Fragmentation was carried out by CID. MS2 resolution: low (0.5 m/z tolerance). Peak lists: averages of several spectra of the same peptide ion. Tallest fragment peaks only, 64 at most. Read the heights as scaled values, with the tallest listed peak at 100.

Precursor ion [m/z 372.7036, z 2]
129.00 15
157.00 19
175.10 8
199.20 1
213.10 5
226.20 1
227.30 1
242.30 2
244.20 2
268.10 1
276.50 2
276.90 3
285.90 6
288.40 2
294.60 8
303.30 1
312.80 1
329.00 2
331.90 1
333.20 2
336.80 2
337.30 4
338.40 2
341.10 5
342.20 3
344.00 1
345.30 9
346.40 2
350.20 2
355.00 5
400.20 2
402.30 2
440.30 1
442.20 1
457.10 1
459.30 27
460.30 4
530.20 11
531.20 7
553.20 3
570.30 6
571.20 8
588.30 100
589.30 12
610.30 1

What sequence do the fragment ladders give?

A precursor at m/z 372.7036 with charge 2+ means a neutral mass of 743.393 Da.

Start at 19.018 (water plus a proton) and follow the y series from the C-terminus:
y1 175.10: +156.08 = R
y2 288.40: +113.30 = L/I
y3 345.30: +56.90 = G
y4 459.30: +114.00 = N
y5 588.30: +129.00 = E
Gap from the last y ion to MH+: 156.10 = tentatively R, or G + V, order unknown

Reading the b ions from the N-terminus, with a proton (1.007) as the start:
b(n) 157.00: +155.99 = tentatively R, or G + V, order unknown
b(n) 400.20: +243.20 = tentatively D + K/Q, or E + N, or G + W, or R + S, order unknown
Gap from the last b ion to MH+ - H2O: 326.19 = tentatively Y + Y

Together the steps give <155.99>ENGLR, with each open stretch written as its mass. Mass does not tell L from I, so L stands for either.

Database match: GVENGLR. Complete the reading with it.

GV weighs 156.090, for the gap of 155.99.
The whole peptide comes to 743.393 Da, against 743.393 measured.

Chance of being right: 99%
Fragment matches:
mz,ion
175.10,y1 +R
288.40,y2 +L
345.30,y3 +G
459.30,y4 +N
588.30,y5 +E
294.60,y5^2
157.00,b2 +GV
400.20,b4 +EN
571.20,y5-NH3
553.20,b6-NH3
129.00,a2
460.30,y4 isotope
589.30,y5 isotope